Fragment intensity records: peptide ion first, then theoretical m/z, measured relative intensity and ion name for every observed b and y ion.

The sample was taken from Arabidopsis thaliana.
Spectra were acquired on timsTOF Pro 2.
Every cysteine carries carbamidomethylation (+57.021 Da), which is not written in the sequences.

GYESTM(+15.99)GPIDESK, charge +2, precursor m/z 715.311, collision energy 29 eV
350.135; 75 "b3",
437.167; 100 "b4",
478.214; 8 "y4",
685.250; 45 "b6",
742.271; 34 "b7",
745.373; 74 "y7",
892.408; 41 "y8",
952.408; 44 "b9",
993.456; 62 "y9",
1080.488; 14 "y10",
1196.478; 37 "b11"

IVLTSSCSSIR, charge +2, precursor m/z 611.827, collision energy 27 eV
427.292; 42 "b4",
462.267; 63 "y4",
622.298; 62 "y5",
709.330; 50 "y6",
796.362; 100 "y7",
897.409; 84 "y8",
1010.494; 70 "y9",
1109.562; 48 "y10"

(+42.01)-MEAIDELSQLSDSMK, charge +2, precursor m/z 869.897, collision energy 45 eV
303.101; 60 "b2",
365.185; 60 "y3",
374.138; 75 "b3",
480.212; 78 "y4",
487.222; 68 "b4",
567.244; 18 "y5",
680.328; 78 "y6",
808.387; 30 "y7",
895.419; 62 "y8",
1008.503; 61 "y9",
1137.546; 62 "y10",
1172.550; 53 "b10",
1252.573; 77 "y11",
1365.657; 100 "y12"

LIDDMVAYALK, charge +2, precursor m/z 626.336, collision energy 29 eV
494.297; 100 "y4",
565.334; 46 "y5",
664.403; 27 "y6",
910.470; 39 "y8",
1025.497; 39 "y9",
1138.581; 24 "y10"

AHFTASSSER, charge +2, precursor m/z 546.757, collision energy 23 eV
356.172; 94 "b3",
565.258; 77 "y5",
636.295; 30 "y6",
737.342; 71 "y7",
884.411; 100 "y8"